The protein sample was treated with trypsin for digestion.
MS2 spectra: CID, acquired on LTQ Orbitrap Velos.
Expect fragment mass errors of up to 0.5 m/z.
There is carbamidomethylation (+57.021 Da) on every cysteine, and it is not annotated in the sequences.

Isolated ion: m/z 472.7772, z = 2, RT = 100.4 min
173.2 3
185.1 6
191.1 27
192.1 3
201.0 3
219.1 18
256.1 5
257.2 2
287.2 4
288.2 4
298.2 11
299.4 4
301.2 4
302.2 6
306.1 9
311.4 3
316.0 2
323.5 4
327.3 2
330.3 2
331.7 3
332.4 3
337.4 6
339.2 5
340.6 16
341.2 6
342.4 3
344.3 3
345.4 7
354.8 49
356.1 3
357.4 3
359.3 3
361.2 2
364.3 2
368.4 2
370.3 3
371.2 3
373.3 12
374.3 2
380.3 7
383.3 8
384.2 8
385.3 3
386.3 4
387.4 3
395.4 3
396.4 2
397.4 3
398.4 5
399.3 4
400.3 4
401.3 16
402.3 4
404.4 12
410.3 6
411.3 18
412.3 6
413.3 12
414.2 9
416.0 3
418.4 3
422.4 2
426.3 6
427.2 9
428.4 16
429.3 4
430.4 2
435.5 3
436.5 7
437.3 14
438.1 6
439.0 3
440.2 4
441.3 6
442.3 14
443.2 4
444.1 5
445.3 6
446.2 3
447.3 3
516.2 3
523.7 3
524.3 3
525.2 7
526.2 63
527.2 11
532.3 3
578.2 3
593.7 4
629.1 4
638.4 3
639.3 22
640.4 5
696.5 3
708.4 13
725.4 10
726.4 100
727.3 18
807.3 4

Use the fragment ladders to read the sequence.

The precursor at m/z 472.7772, charge 2+, has a neutral mass of 943.540 Da.

Reading from the C-terminal end, the y series starts at water plus a proton (19.018):
y ion 185.1: +166.1 = an open gap
y ion 298.2: +113.1 = L/I
y ion 411.3: +113.1 = L/I
y ion 526.2: +114.9 = D
y ion 639.3: +113.1 = L/I
y ion 726.4: +87.1 = S
Remainder from the last y ion to MH+: 218.1 = tentatively A + F, or A + M(+15.99), or M + S, order unknown

The b-ion series, read from the N-terminus, with a start of 1.007 (one proton):
b2 219.1: +218.1 = tentatively A + F, or A + M(+15.99), or M + S, order unknown
b3 306.1: +87.0 = S

Putting the steps together: [218.1]SLDLL[166.1]. This is not a full sequence. L is written for L/I.

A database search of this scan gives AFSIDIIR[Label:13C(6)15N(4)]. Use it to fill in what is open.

- AF: calculated 218.106, observed 218.1
- R[Label:13C(6)15N(4)]: calculated 166.109, observed 166.1
Its calculated mass is 943.537 Da, and the precursor gives 943.540.

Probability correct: 99%
Labelled peaks:
ion	m/z
y_1 +R[Label:13C(6)15N(4)]	185.1
y_2 +I	298.2
y_3 +I	411.3
y_4 +D	526.2
y_5 +I	639.3
y_6 +S	726.4
y_7^2 +F	437.3
b_2 +AF	219.1
b_3 +S	306.1
y_6-H2O	708.4
y_6-H2O^2	354.8
y_7-H2O^2	428.4
b_5-H2O	516.2
a_2	191.1
y_3 13C	412.3
y_4 13C	527.2
y_5 13C	640.4
y_6 13C	727.3